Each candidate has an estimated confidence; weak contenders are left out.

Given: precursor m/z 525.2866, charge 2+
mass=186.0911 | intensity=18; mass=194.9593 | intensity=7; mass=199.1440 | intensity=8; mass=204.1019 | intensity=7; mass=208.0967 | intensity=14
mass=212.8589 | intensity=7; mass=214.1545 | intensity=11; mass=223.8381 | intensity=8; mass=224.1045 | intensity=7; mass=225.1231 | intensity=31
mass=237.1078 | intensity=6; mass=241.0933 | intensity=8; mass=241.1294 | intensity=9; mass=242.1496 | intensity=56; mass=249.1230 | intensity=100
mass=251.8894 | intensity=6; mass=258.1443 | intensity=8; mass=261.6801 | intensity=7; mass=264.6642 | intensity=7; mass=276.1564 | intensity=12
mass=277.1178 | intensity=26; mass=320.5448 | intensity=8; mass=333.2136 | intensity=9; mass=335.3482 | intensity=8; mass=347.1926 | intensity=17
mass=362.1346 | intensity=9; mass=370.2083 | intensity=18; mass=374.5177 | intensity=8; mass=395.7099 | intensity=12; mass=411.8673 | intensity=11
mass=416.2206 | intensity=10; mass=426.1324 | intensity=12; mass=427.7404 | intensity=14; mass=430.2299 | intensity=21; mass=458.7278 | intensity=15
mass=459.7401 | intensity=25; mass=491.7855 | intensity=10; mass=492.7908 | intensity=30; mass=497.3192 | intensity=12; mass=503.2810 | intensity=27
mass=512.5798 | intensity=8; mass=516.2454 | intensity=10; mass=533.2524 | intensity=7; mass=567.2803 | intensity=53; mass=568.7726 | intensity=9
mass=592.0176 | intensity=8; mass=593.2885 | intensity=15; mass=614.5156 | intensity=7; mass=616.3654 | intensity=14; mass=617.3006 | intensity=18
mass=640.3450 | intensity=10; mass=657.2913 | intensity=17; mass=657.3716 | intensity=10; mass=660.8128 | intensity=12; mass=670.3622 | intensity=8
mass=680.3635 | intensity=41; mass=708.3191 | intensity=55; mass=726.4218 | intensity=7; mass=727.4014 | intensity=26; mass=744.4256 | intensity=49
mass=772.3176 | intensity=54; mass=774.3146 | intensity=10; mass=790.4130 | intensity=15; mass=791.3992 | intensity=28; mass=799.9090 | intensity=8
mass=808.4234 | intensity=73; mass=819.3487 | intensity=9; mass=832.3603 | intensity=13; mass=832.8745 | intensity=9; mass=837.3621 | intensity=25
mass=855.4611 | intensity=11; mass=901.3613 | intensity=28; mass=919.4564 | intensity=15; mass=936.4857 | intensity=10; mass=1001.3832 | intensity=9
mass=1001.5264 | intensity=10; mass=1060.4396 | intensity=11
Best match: LQQISM[+15.9949]SVK
Match confidence: 0.99
Mods: oxidation on M6
Formula: C44H80N12O15S
Calculated mass: 1048.5587 Da
Explained intensity: 36%
Residues the ladder does not order: S5-M6, S7-K9
Assigned peaks:
808.4234: y7
242.1496: b2
567.2803: y5
744.4256: y7-CH4SO
680.3635: y6
225.1231: b2-NH3
791.3992: y7-NH3
503.2810: y5-CH4SO
459.7401: y8-H2O²⁺
370.2083: b3
790.4130: y7-H2O
919.4564: y8-NH3
616.3654: y6-CH4SO
395.7099: y7-H2O²⁺
214.1545: a2
936.4857: y8
333.2136: y3
Likely interfering peptide: FEDYM[+15.9949]AEK (2+, m/z 524.72): y2 276.1564, b2 277.1178, y3 347.1926, y5 657.2913, y6 772.3176, y7 901.3613

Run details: The sample under study is from Chlorobaculum tepidum TLS. Sample details: material: whole cell lysate; time: 40 hours post incubation. Proteins were digested with trypsin. Method used for fragmentation: HCD.